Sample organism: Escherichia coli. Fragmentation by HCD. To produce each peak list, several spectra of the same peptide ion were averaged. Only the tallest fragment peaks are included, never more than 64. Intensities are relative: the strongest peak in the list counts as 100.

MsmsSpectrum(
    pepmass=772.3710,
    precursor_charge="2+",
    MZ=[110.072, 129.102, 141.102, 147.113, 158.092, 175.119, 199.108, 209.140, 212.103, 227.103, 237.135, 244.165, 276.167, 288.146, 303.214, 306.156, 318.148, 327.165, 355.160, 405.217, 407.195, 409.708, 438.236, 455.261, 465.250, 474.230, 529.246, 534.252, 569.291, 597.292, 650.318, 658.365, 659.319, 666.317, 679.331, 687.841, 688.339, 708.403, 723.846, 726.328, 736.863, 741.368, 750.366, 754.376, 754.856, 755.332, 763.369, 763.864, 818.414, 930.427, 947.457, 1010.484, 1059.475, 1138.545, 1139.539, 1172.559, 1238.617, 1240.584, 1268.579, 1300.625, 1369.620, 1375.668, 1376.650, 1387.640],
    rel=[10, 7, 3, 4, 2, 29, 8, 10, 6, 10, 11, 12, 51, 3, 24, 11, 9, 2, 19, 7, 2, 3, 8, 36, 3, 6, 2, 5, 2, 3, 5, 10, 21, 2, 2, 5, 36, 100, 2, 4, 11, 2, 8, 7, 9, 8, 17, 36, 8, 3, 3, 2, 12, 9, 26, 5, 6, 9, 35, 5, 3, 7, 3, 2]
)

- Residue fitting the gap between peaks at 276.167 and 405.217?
  Gap 129.050: glutamate (E), residue mass 129.043.

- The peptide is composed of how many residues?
  Length: 12 residues.

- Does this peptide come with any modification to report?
  No, there is none to report.

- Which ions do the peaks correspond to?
  - y2, 276.17
- parent-NH3++, 763.86
- b10, 1268.58
- y1, 175.12
- b9, 1139.54
- y10++, 659.32
- b3, 355.16
- parent-H2O++, 763.37
- y8-NH3, 1059.48
- b2, 227.10
- a10, 1240.58
- a2, 199.11
- y6, 818.41
- y3, 405.22
- y7++, 474.23
- y10-H2O++, 650.32
- y9-NH3, 1172.56
- y4, 534.25
- y10-NH3, 1300.63
- b6, 726.33
- y7-NH3, 930.43
- b5, 597.29
- b11, 1369.62
- y7, 947.46
- y6++, 409.71
- y11++, 723.85
- a5, 569.29
- b8, 1010.48
- y1-NH3, 158.09
- a3, 327.17

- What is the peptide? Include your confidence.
  PEQLEEQREETR
P(correct): 0.99

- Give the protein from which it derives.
  Regulator of ribonuclease activity B (rraB, P0AF90), residues 4 to 15.

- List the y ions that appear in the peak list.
  y1, y2, y3, y4, y6, y7, y10 and y11.